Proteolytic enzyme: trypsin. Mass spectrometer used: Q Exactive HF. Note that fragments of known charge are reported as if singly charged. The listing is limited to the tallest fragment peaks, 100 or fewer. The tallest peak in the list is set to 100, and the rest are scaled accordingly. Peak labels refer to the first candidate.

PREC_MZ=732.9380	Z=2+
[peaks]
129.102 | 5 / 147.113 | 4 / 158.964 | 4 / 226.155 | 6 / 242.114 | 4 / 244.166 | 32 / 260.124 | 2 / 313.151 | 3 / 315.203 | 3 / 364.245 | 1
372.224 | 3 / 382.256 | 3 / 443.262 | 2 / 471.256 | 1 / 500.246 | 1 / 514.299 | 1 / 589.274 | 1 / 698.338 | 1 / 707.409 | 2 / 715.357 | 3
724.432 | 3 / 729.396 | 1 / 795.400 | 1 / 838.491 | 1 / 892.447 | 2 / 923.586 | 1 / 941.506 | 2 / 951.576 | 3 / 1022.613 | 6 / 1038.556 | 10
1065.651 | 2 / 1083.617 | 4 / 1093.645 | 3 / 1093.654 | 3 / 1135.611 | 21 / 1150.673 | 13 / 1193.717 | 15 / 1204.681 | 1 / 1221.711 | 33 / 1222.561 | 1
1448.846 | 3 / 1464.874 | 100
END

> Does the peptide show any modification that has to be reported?
Modifications to report: none.

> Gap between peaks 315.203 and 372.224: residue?
The observed gap, 57.021, agrees with the residue mass of glycine (G), 57.021.

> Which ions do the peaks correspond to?
ion	m/z
y1+	147.113
y2+	244.166
y3+	315.203
y4+	372.224
y5+	443.262
y6+	514.299
y11+	1083.617
b2+	226.155
b3+	382.256
b7+	838.491
b8+	951.576
b9+	1022.613
b10+	1093.654
b11+	1150.673
b12+	1221.711
y1-H2O+	129.102
b3-H2O+	364.245
b12-NH3+	1204.681
a8+	923.586
a10+	1065.651
a12+	1193.717
parent+	1464.874

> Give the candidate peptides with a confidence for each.
  KPRPPVYIAAGAPK: 99%

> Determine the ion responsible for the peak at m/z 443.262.
At m/z 443.262 the ion is y5+, which denotes the last 5 residues (AGAPK), charge 1+.

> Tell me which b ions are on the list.
b2, b3, b7, b8, b9, b10, b11 and b12.

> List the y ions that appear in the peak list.
y1, y2, y3, y4, y5, y6 and y11.

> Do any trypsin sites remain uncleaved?
Missed sites: 0.